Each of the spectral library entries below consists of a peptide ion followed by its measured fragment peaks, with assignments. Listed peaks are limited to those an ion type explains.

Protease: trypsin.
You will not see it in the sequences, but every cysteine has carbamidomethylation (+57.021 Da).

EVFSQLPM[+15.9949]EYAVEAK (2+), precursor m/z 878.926
(1381.662, 6) = y12
(1166.577, 23) = y10
(1102.573, 16) = y10-CH4SO
(1053.488, 100) = y9
(1035.473, 6) = y9-H2O
(989.491, 68) = y9-CH4SO
(956.440, 4) = y8
(707.306, 4) = int PM[+15.9949]EYAV
(704.360, 11) = b6
(686.352, 5) = b6-H2O
(608.236, 4) = int PM[+15.9949]EYA
(591.275, 6) = b5
(573.266, 6) = b5-H2O
(537.198, 4) = int PM[+15.9949]EY
(527.250, 12) = y9^2
(517.296, 12) = y5
(446.257, 4) = y4
(445.208, 12) = b4-H2O
(376.186, 11) = b3
(374.137, 14) = int PM[+15.9949]E
(363.166, 19) = int FSQ
(358.176, 16) = b3-H2O
(347.191, 14) = y3
(345.155, 14) = int FSQ-H2O
(329.181, 19) = y3-H2O
(242.149, 4) = int QL
(235.108, 7) = int FS
(229.118, 37) = b2
(218.150, 15) = y2
(217.097, 6) = int FS-H2O
(216.097, 20) = int SQ
(211.108, 11) = b2-H2O
(207.113, 4) = int FS-CO
(201.123, 40) = a2
(147.113, 20) = y1
(136.076, 23) = Imm-Y
(130.086, 14) = y1-NH3
(129.102, 27) = y1-H2O
(120.081, 49) = Imm-F
(101.071, 14) = Imm-Q
Match confidence: 99%

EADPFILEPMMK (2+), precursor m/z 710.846
(1220.602, 5) = y10
(1105.576, 23) = y9
(1008.524, 24) = y8
(861.453, 46) = y7
(748.372, 59) = y6
(635.288, 17) = y5
(617.277, 18) = y5-H2O
(600.337, 7) = int PFILE
(560.234, 5) = b5
(553.292, 16) = y9^2
(542.222, 10) = b5-H2O
(506.246, 100) = y4
(488.235, 5) = y4-H2O
(395.155, 20) = b4-H2O
(358.212, 15) = int PFI
(298.103, 14) = b3-H2O
(278.153, 18) = y2
(245.128, 41) = int PF
(243.134, 6) = int LE
(229.100, 8) = int PM
(217.133, 36) = int PF-CO
(215.139, 8) = int LE-CO
(213.087, 5) = int DP
(201.087, 8) = b2
(187.071, 8) = int AD
(185.092, 7) = int DP-CO
(183.076, 16) = b2-H2O
(173.092, 9) = a2
(147.113, 13) = y1
(130.086, 9) = y1-NH3
(129.102, 34) = y1-H2O
(120.081, 36) = Imm-F
(102.055, 8) = a1
Match confidence: 99%

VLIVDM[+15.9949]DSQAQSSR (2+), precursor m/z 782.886
(1352.611, 13) = y12
(1239.527, 46) = y11
(1175.527, 28) = y11-CH4SO
(1140.460, 61) = y10
(1076.460, 45) = y10-CH4SO
(1025.429, 14) = y9
(961.431, 12) = y9-CH4SO
(878.394, 14) = y8
(763.367, 31) = y7
(548.279, 11) = y5
(349.183, 24) = y3
(326.244, 29) = b3
(213.159, 100) = b2
(185.165, 55) = a2
(175.119, 9) = y1
Match confidence: 99%

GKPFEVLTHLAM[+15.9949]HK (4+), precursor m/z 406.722
(853.435, 12) = y7
(789.435, 8) = y7-CH4SO
(752.384, 13) = y6
(688.389, 11) = y6-CH4SO
(615.326, 34) = y5
(559.287, 23) = b5
(551.329, 22) = y5-CH4SO
(542.256, 10) = b5-NH3
(533.298, 11) = y9^2
(502.241, 20) = y4
(483.762, 31) = y8^2
(474.756, 10) = y8-H2O^2
(451.762, 10) = y8-CH4SO^2
(438.245, 13) = y4-CH4SO
(430.244, 12) = b4
(427.220, 35) = y7^2
(418.214, 8) = y7-H2O^2
(413.217, 14) = b4-NH3
(395.221, 13) = y7-CH4SO^2
(376.696, 44) = y6^2
(374.170, 44) = int PFE
(352.197, 17) = int LTH
(344.698, 16) = y6-CH4SO^2
(334.188, 8) = int LTH-H2O
(284.171, 15) = y2
(271.143, 15) = b5-H2O^2
(266.163, 9) = y2-H2O
(186.123, 23) = b2
(147.113, 22) = y1
(130.086, 15) = y1-NH3
(129.102, 100) = y1-H2O
(120.081, 37) = Imm-F
(110.071, 43) = Imm-H
(102.055, 17) = Imm-E
Match confidence: 99%

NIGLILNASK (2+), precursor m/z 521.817
(815.496, 46) = y8
(798.470, 5) = y8-NH3
(758.478, 3) = y7
(645.390, 14) = y6
(532.308, 17) = y5
(419.223, 16) = y4
(402.198, 5) = y4-NH3
(381.212, 3) = b4-NH3
(305.182, 7) = y3
(285.155, 8) = b3
(284.196, 11) = int IGL
(234.144, 7) = y2
(228.134, 26) = b2
(211.107, 5) = b2-NH3
(200.139, 100) = a2
(147.113, 19) = y1
(130.086, 14) = y1-NH3
(129.102, 37) = y1-H2O
Match confidence: 99%

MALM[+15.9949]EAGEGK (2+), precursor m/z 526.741
(921.433, 39) = y9
(857.434, 34) = y9-CH4SO
(850.395, 41) = y8
(786.399, 50) = y8-CH4SO
(737.312, 78) = y7
(673.314, 59) = y7-CH4SO
(590.277, 72) = y6
(572.267, 23) = y6-H2O
(461.236, 44) = y5
(425.702, 28) = y8^2
(393.702, 18) = y8-CH4SO^2
(390.197, 38) = y4
(369.160, 11) = y7^2
(316.168, 24) = b3
(204.134, 67) = y2
(203.085, 89) = b2
(187.108, 18) = y2-NH3
(186.123, 16) = y2-H2O
(175.090, 100) = a2
(147.113, 93) = y1
(130.086, 50) = y1-NH3
(129.102, 76) = y1-H2O
(104.053, 48) = Imm-M
(102.055, 10) = Imm-E
Match confidence: 99%